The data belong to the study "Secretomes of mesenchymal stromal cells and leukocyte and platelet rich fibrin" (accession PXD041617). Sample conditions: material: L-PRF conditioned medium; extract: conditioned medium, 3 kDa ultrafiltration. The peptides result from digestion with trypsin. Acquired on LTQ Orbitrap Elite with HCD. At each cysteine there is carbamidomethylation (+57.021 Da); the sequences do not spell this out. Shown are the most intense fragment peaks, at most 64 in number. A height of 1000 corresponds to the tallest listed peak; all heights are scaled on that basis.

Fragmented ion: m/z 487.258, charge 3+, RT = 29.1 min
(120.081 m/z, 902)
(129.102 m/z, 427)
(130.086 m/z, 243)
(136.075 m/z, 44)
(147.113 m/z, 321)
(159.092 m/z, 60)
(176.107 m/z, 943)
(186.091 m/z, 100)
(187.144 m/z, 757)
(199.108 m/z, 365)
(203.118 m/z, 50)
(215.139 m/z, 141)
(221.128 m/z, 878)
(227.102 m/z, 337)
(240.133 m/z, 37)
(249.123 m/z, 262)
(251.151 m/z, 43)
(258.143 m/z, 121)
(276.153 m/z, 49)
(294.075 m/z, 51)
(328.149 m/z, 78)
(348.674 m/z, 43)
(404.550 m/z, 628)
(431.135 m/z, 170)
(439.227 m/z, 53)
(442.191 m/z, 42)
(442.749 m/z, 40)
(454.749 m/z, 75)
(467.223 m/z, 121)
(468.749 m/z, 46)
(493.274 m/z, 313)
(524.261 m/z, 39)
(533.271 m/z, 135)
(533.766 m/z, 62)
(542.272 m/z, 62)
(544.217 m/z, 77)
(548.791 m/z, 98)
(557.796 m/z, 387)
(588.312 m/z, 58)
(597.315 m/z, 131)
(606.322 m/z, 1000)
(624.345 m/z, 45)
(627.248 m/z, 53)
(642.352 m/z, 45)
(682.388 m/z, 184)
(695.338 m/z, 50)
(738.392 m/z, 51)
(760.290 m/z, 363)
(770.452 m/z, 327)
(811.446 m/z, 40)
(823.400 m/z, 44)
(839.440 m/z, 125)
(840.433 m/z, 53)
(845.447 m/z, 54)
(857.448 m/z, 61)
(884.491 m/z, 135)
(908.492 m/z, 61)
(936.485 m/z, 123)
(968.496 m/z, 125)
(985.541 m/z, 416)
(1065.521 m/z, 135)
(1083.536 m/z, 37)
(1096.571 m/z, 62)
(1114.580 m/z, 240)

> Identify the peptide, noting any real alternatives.
FTPETNPRAGLEK
Match confidence: firm

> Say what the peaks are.
120.081: imm(F)
129.102: y1-H2O
130.086: y1-NH3
147.113: y1
199.108: int. TP
221.128: a2
227.102: int. PE
249.123: b2
258.143: y2-H2O
276.153: y2
328.149: int. TPE
404.550: y11^3
442.191: int. PETN
442.749: y8^2
493.274: y9^2
548.791: y10-H2O^2
557.796: y10^2
597.315: y11-H2O^2
606.322: y11^2
624.345: int. PRAGLE
770.452: y7
884.491: y8
985.541: y9
1096.571: y10-H2O
1114.580: y10